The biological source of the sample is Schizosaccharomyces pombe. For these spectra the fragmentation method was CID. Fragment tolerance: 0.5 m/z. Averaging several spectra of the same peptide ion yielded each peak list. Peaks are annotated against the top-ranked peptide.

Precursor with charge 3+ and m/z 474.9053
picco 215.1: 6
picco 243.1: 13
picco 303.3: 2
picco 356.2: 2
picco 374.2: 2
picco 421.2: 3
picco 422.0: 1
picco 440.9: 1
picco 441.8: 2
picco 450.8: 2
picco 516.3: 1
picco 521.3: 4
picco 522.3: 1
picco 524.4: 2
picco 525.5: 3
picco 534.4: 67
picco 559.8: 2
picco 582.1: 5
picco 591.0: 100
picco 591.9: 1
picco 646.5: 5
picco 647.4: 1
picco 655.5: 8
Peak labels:
  421.2 y7^2
  534.4 y9^2 +PE
  591.0 y10^2 +I
  655.5 y11^2 +E
  243.1 b2 +LE
  646.5 y11-H2O^2
  215.1 a2
Possible sequences:
1. LEIPEAGHNWEK [90%]
Formula: C64H95N17O20; Backbone bonds with an ion: 4 of 11; Source protein: Mitochondrial genome maintenance protein mgm101 (mgm101, O14354); Protein positions: 91-102; Organism: Schizosaccharomyces pombe; Order not shown by the fragments: P4-E5, A6-K12